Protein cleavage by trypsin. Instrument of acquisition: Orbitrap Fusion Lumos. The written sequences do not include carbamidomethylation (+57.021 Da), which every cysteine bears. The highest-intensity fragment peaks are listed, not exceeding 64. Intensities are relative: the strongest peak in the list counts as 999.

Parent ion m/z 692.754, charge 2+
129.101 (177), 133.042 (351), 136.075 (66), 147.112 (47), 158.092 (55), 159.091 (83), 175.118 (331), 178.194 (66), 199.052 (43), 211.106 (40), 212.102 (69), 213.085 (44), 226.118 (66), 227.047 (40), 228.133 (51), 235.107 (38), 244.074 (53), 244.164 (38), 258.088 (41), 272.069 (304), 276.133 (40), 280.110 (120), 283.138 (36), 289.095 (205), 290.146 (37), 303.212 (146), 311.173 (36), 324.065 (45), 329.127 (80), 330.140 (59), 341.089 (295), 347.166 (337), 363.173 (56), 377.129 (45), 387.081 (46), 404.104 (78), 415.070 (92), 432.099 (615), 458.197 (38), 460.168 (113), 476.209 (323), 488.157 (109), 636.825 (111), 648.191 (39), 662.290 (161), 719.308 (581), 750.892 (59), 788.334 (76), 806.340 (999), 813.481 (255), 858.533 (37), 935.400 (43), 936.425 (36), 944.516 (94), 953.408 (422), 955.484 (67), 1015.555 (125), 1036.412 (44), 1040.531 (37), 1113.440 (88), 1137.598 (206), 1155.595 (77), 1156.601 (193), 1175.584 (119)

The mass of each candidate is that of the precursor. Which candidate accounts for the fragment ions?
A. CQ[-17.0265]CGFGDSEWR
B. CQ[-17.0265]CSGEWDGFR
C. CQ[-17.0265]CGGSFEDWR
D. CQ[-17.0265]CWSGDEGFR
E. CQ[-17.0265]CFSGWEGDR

Choice E (CQ[-17.0265]CFSGWEGDR).

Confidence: 90%
Fragment matches:
175.118,y1
290.146,y2
347.166,y3
476.209,y4
662.290,y5
719.308,y6
806.340,y7
953.408,y8
1113.440,y9
272.069,b2
432.099,b3
158.092,y1-NH3
330.140,y3-NH3
458.197,y4-H2O
788.334,y7-H2O
935.400,y8-H2O
415.070,b3-NH3
648.191,b5-H2O
133.042,a1
244.074,a2
404.104,a3
235.107,internal FS
159.091,imm W